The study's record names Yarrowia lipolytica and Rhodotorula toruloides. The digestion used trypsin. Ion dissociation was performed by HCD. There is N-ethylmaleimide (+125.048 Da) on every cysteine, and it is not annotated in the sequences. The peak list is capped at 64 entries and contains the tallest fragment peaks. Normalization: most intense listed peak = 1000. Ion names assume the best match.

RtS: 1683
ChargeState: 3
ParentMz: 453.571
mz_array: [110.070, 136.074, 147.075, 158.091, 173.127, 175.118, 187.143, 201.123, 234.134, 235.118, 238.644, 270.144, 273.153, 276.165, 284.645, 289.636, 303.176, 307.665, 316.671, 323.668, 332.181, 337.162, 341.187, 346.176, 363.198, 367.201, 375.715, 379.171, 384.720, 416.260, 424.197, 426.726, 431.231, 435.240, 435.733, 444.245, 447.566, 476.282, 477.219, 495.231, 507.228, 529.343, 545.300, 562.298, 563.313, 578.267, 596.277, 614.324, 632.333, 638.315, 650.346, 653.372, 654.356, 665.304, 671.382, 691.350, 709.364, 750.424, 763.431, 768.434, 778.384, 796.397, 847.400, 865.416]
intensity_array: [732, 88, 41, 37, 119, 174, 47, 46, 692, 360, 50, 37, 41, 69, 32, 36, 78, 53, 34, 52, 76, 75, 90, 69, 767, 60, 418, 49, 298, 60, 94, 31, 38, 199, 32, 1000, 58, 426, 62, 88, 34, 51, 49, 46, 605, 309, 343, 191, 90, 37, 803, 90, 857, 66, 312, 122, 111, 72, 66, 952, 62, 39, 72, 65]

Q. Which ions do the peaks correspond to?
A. 175.118 is y1, 276.165 is y2, 363.198 is y3, 476.282 is y4, 238.644 is y4^2, 563.313 is y5, 650.346 is y6, 763.431 is y7, 337.162 is b3, 424.197 is b4, 495.231 is b5, 596.277 is b6, 709.364 is b7, 796.397 is b8, 158.091 is y1-NH3, 346.176 is y3-NH3, 545.300 is y5-H2O, 273.153 is y5-H2O^2, 632.333 is y6-H2O, 316.671 is y6-H2O^2, 477.219 is b5-H2O, 578.267 is b6-H2O, 289.636 is b6-H2O^2, 691.350 is b7-H2O, 778.384 is b8-H2O, 865.416 is b9-H2O, 447.566 is precursor-H2O^3, 173.127 is LS-CO internal, 201.123 is LS internal, 110.070 is Imm-H

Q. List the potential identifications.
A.
- AQHSATLSSLSTR | 0.99

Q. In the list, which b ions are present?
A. b3, b4, b5, b6, b7 and b8.

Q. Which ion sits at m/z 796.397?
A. m/z 796.397 is due to b8, that is, the first 8 residues (AQHSATLS), charge 1+.